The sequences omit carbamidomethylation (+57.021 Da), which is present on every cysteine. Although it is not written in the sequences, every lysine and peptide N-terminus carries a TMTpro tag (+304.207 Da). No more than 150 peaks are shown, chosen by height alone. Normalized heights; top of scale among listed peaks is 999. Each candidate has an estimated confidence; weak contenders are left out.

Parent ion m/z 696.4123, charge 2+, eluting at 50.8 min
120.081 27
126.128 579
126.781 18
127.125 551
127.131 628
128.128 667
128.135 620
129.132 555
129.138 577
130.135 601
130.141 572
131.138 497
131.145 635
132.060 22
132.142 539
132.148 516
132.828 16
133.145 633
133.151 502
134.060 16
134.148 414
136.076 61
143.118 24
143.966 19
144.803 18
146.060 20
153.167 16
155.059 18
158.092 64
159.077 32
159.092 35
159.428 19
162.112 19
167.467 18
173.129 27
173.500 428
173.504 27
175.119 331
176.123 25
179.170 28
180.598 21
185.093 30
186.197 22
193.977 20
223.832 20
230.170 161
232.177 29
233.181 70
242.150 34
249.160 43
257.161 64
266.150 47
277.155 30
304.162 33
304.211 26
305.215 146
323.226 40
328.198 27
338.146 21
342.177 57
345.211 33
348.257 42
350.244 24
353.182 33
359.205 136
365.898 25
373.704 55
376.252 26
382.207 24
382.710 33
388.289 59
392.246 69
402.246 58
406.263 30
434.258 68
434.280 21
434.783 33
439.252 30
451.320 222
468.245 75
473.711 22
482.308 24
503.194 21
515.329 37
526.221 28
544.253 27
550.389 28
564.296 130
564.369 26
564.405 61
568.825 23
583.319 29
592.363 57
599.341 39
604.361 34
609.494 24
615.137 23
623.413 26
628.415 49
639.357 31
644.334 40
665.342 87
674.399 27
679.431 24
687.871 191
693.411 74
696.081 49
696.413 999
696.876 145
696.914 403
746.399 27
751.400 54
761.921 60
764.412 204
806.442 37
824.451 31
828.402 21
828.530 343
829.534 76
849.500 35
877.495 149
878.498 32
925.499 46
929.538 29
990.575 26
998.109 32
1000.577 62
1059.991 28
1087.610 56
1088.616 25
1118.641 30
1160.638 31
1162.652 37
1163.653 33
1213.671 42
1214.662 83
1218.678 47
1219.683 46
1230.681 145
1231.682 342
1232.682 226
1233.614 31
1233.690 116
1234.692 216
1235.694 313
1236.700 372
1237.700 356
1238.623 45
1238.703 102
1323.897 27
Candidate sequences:
#1 SGDTVLIGAVR	99%
Mods: only the fixed ones
Calculated mass: 1390.8105 Da
Precursor mass error: -0.3 ppm
Matched intensity: 65%
Protein's organism: Rattus norvegicus
Precursor neutral mass: 1390.810 Da
Order taken from the database: G2-D3, G8-A9
Fragment assignments:
y1: 175.119
y4: 402.246
y5: 515.329
y6: 628.415
y8: 828.530
y10: 1000.577
b1: 392.246
b3: 564.296
b4: 665.342
b5: 764.412
b6: 877.495
b7: 990.575
b9: 1118.641
y1-17: 158.092
y2-17: 257.161
y3-17: 328.198
b5-18: 746.399
a6: 849.500
parent(2+): 696.413
internal-IGA: 242.150
intact tag: 305.215
tag reporter: 126.128
tag reporter: 127.125
tag reporter: 127.131
tag reporter: 128.128
tag reporter: 128.135
tag reporter: 129.132
tag reporter: 129.138
tag reporter: 130.135
tag reporter: 130.141
tag reporter: 131.138
tag reporter: 131.145
tag reporter: 132.142
tag reporter: 132.148
tag reporter: 133.145
tag reporter: 133.151
tag reporter: 134.148
y1 M+1: 176.123
parent(2+) M+1: 696.914
y8 M+1: 829.534
b6 M+1: 878.498

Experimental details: The sample derives from Rattus norvegicus. Conditions of this sample: material: whole brain. The peptides result from digestion with trypsin. Instrument = Orbitrap Fusion; fragmentation = HCD.